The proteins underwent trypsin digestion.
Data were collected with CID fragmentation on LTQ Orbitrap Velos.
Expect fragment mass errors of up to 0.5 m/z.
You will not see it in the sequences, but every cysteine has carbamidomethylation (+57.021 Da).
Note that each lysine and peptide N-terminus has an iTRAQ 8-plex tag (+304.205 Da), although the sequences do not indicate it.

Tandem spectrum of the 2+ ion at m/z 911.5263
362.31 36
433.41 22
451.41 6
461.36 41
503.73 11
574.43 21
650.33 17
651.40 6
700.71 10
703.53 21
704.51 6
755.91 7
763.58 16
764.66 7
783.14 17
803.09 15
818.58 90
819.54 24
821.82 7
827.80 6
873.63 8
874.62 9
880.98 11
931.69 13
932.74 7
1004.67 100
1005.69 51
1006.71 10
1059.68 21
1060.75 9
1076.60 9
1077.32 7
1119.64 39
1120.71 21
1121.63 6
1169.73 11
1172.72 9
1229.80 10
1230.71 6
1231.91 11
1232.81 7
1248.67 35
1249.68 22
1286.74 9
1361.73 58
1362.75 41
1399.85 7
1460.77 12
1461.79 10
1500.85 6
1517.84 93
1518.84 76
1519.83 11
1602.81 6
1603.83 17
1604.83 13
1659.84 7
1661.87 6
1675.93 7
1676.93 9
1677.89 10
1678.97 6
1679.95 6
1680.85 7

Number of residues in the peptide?
It contains 13 residues.

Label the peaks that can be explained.
  650.33 y5+
  763.58 y6+
  1004.67 y8+
  1119.64 y9+
  1248.67 y10+
  1361.73 y11+
  1460.77 y12+
  362.31 b1+
  461.36 b2+
  574.43 b3+
  703.53 b4+
  818.58 b5+
  931.69 b6+
  1059.68 b7+
  1172.72 b8+
  1286.74 b9+
  1399.85 b10+
  873.63 y7-H2O+
  874.62 y7-NH3+
  433.41 a2+
  651.40 y5+ M+1
  704.51 b4+ M+1
  764.66 y6+ M+1
  819.54 b5+ M+1
  932.74 b6+ M+1
  1005.69 y8+ M+1
  1060.75 b7+ M+1
  1120.71 y9+ M+1
  1249.68 y10+ M+1
  1362.75 y11+ M+1
  1461.79 y12+ M+1

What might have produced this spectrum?
1) GVLEDIQLNLFTR, probability 90%

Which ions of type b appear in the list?
b1, b2, b3, b4, b5, b6, b7, b8, b9 and b10.